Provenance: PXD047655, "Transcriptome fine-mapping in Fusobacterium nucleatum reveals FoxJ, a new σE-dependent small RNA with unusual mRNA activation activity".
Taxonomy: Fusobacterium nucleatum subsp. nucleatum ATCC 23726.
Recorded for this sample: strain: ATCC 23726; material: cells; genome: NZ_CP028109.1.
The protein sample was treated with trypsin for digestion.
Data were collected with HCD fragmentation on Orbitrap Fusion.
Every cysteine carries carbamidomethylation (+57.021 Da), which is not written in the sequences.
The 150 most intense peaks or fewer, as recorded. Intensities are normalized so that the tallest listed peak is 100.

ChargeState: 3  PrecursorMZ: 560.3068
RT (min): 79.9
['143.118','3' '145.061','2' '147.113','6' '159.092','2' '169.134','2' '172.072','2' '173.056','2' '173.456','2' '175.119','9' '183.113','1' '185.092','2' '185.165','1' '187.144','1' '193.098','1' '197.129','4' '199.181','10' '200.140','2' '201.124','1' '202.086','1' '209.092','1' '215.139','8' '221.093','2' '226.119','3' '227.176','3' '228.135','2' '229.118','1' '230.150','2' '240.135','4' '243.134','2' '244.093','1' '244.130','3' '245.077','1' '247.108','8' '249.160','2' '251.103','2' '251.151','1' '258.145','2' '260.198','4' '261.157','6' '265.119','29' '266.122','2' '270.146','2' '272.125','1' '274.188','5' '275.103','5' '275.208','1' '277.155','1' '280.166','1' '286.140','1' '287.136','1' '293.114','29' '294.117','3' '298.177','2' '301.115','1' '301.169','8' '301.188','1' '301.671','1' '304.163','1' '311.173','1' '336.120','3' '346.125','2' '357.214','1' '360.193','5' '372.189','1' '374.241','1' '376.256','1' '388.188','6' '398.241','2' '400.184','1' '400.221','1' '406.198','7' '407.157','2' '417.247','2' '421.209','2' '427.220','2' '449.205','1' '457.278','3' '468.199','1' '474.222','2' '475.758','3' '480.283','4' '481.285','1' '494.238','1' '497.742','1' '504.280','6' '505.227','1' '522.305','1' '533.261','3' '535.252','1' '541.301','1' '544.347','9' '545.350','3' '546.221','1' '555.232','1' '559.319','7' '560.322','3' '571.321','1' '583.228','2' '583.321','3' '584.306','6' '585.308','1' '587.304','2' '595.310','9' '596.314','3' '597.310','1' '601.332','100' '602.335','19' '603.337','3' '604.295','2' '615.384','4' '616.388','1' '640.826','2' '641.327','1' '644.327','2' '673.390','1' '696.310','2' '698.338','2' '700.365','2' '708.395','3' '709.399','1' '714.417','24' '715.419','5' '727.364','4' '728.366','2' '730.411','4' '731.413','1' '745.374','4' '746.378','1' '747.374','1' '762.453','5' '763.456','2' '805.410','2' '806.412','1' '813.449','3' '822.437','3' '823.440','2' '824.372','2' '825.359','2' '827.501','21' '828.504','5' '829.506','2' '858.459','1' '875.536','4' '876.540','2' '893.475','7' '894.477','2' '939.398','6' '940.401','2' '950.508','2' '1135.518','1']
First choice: KTDEIGTLNLNGYIK
ID confidence: fairly high, 90%
Modifications: none
Precursor mass error: +2.9 ppm
Share of listed intensity explained: 6%
Bonds covered: 9 of 14
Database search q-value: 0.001
Source protein: Efflux transporter, RND family, MFP subunit (HMPREF0397_1343, D5RDQ8)
Organism: Fusobacterium nucleatum
Peaks accounted for: {"147.11": "y(1)", "727.36": "b(7)-H2O", "480.28": "y(4)", "260.20": "y(2)", "745.37": "b(7)", "474.22": "b(4)", "644.33": "b(6)", "230.15": "b(2)", "728.37": "b(7)-H2O 13C", "587.30": "b(5)", "746.38": "b(7) 13C", "858.46": "b(8)", "481.29": "y(4) 13C"}
Likely co-fragmented peptide: EIYGADGVIFAPATKK (3+), giving b(2) 243.13, y(2) 275.21, y(3) 376.26, b(3) 406.20, y(5) 544.35, y(6) 615.38, y(7) 762.45, y(8) 875.54